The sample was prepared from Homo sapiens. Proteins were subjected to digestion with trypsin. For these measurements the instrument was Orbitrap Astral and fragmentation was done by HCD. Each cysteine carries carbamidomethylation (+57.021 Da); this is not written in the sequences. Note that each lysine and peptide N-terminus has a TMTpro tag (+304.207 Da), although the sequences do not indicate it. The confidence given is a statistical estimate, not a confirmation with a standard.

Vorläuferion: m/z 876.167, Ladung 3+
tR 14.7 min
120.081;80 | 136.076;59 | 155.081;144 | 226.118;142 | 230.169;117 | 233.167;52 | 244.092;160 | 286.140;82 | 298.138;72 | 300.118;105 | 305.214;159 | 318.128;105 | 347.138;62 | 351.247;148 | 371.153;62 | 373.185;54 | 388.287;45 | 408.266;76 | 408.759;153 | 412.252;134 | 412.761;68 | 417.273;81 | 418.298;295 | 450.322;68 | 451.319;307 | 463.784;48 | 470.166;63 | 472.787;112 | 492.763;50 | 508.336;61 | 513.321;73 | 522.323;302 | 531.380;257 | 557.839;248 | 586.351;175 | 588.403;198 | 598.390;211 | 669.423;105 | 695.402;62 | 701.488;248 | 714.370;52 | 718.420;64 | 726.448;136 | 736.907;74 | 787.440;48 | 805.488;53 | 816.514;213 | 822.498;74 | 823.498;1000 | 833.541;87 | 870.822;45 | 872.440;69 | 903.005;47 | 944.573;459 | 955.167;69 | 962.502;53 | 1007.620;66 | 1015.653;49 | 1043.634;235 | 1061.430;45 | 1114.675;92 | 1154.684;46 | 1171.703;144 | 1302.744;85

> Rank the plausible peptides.
IIGLDQVAGMSETALPGAFK
Certainty: 99%

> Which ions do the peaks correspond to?
451.32 [y1], 598.39 [y2], 669.42 [y3], 726.45 [y4], 823.50 [y5], 412.25 [y5 2+], 1007.62 [y7], 418.30 [b1], 531.38 [b2], 588.40 [b3], 701.49 [b4], 816.51 [b5], 944.57 [b6], 1043.63 [b7], 1114.68 [b8], 1171.70 [b9], 1302.74 [b10], 1154.68 [b9-NH3], 155.08 [int PG], 226.12 [int PGA], 244.09 [int DQ], 286.14 [int GLD], 300.12 [int SET-H2O], 318.13 [int SET], 347.14 [int AGMS], 373.19 [int PGAF], 120.08 [F immonium], 305.21 [tag ion]

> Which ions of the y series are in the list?
y1, y2, y3, y4, y5 and y7.

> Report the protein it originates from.
Myosin-9 (MYH9, P35579), residues 618 to 637.